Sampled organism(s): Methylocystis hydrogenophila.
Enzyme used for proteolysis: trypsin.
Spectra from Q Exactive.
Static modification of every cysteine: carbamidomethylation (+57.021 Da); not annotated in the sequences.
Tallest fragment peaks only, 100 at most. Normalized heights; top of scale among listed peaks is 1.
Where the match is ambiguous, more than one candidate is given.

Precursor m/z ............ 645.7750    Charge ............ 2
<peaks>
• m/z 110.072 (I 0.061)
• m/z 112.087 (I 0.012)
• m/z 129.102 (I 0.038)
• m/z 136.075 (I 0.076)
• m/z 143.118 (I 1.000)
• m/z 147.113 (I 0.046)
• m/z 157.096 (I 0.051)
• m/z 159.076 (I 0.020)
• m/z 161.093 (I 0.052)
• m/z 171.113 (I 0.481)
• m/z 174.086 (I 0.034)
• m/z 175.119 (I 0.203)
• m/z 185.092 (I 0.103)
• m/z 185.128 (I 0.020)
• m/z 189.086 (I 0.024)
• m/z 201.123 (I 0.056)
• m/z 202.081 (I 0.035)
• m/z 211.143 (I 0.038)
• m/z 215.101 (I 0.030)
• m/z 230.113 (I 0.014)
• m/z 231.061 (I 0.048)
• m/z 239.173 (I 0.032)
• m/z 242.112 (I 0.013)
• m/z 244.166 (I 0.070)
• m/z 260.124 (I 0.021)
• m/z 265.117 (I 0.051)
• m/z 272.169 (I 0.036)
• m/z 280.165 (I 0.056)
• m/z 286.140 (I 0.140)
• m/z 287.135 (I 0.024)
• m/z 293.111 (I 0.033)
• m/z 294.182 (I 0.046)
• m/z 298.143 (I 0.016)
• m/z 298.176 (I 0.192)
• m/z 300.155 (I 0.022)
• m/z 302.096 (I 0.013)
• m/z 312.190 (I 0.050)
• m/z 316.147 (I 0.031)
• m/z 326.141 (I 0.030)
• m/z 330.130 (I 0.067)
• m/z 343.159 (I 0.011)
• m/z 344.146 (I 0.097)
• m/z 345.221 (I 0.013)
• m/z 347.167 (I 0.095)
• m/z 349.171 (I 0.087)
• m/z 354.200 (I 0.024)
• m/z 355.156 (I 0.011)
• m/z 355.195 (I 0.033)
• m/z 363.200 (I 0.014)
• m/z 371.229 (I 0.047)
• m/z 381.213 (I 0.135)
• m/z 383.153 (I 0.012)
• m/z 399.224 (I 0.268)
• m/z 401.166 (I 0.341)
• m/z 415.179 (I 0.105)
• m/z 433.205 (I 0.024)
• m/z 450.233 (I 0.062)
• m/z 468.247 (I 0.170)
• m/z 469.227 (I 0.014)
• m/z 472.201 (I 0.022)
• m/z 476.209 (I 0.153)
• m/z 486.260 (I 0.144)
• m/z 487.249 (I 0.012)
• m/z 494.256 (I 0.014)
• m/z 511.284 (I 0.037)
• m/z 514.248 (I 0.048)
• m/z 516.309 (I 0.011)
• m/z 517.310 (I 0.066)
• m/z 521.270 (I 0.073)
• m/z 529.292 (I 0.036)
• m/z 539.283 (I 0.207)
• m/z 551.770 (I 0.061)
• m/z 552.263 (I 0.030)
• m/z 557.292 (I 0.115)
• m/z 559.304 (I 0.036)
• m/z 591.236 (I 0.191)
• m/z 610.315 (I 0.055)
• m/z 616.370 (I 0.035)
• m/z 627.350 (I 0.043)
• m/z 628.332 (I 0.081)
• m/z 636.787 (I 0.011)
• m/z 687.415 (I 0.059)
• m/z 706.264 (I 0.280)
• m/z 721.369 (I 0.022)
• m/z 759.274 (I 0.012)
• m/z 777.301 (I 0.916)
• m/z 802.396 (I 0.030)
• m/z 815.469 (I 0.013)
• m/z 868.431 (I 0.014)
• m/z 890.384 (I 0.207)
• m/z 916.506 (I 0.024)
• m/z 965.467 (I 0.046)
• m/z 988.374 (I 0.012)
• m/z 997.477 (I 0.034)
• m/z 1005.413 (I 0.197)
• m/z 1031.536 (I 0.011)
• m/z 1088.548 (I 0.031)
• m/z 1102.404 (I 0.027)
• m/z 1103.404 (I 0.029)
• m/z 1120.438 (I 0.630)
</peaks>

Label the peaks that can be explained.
[(175.119, "y(1) +R"), (347.167, "y(3) +GD"), (476.209, "y(4) +E"), (591.236, "y(5) +D"), (706.264, "y(6) +D"), (777.301, "y(7) +A"), (890.384, "y(8) +I"), (1005.413, "y(9) +D"), (1120.438, "y(10) +D"), (171.113, "b(2) +AV"), (286.140, "b(3) +D"), (401.166, "b(4) +D"), (514.248, "b(5) +I"), (1103.404, "y(10)-NH3"), (383.153, "b(4)-H2O"), (143.118, "a(2)"), (185.128, "int. IA"), (215.101, "int. VD"), (231.061, "int. DD"), (300.155, "int. DIA"), (302.096, "int. ADD"), (330.130, "int. VDD"), (344.146, "int. DDI"), (415.179, "int. DDIA"), (112.087, "imm R-NH3")]

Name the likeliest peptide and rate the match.
AVDDIADDEGDR, 99%

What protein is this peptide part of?
Squalene synthase HpnD (LMG27198_09520, A0A9W6GS85, Methylocystis echinoides), residues 46 to 57 (shared; other genes: 1).

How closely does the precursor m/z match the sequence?
The calculated m/z equals 645.7759; accordingly, the error equals -1.3 ppm.